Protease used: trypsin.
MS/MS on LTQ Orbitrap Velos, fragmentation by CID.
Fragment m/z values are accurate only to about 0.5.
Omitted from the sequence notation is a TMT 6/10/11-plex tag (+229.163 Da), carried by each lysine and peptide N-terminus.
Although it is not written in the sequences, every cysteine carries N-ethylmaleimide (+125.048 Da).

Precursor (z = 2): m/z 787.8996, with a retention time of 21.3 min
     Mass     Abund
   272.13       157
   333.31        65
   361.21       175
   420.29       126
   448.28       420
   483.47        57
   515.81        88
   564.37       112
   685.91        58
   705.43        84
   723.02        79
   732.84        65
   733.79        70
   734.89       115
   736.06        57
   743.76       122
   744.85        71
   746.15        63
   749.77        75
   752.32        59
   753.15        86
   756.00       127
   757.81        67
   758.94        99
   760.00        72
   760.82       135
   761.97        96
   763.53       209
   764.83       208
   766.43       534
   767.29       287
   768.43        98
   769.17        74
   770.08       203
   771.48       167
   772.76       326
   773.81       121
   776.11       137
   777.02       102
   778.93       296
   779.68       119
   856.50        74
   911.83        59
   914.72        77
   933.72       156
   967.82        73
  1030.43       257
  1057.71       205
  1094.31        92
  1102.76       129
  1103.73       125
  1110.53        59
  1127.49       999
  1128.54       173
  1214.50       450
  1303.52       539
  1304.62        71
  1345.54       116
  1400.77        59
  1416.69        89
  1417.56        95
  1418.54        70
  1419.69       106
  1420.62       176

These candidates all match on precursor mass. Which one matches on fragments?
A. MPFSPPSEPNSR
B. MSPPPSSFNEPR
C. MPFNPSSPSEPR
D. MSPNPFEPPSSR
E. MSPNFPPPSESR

B, sequence MSPPPSSFNEPR. Ion matches (b and y): 4 for A, 12 for B, 7 for C, 9 for D and 9 for E.

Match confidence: 0.99
Peaks accounted for: 272.13 -> y2; 333.31 -> a1; 361.21 -> b1; 420.29 -> a2; 448.28 -> b2; 515.81 -> y9^2; 564.37 -> y10^2; 778.93 -> precursor-H2O^2; 1030.43 -> y9; 1110.53 -> y10-NH3; 1127.49 -> y10; 1128.54 -> y10 13C; 1214.50 -> y11; 1303.52 -> b10; 1304.62 -> b10 13C; 1400.77 -> b11